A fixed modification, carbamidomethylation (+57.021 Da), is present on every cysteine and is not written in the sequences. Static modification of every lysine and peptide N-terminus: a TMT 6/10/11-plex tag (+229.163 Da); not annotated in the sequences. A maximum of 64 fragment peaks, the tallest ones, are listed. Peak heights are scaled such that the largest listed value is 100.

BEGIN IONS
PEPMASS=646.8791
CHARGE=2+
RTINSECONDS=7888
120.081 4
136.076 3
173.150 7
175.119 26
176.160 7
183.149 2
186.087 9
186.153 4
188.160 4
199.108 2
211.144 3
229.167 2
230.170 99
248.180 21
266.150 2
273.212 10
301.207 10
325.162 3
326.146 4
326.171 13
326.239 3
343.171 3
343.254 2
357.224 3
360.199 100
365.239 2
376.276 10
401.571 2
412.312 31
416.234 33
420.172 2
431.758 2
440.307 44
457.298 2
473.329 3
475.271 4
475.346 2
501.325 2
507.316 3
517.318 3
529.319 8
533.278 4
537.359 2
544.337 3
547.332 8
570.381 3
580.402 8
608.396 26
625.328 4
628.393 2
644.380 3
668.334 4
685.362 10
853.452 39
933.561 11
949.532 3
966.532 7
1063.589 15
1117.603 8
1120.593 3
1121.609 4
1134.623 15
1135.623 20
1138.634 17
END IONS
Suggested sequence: PLPAPLDGQR - high
Modified residues: only the fixed ones
Chemical formula: C55[13C]4H98N15[15N]O16
Theoretical neutral mass: 1291.7451 Da
Share of listed intensity explained: 61%
Cleavages seen: 6 of 9
Source protein: U4/U6 small nuclear ribonucleoprotein Prp31 (PRPF31, Q8WWY3)
Protein positions: 342-351
Organism: Homo sapiens
Observed mass: 1291.744 Da
Residues whose order the peaks leave open: P5-D7, G8-Q9
Annotated peaks:
175.119 → y1
183.149 → int LP-CO
186.087 → int GQ
211.144 → int LP
230.170 → tag ion
266.150 → int PAP
326.171 → int PLD
343.171 → y3-NH3
360.199 → y3
412.312 → a2
440.307 → b2
537.359 → b3
580.402 → a4
608.396 → b4
668.334 → y6-NH3
685.362 → y6
853.452 → y8
933.561 → b7
966.532 → y9

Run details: Taxonomy: Homo sapiens. Conditions of this sample: material: lung tissue; clinical group: never-smoker lung adenocarcinoma without EGFR or ALK alteration; extract: tryptic peptides, high-pH reversed-phase fraction, global proteome; fraction: 23. The digest was prepared with trypsin. Data were collected with HCD fragmentation on Q Exactive.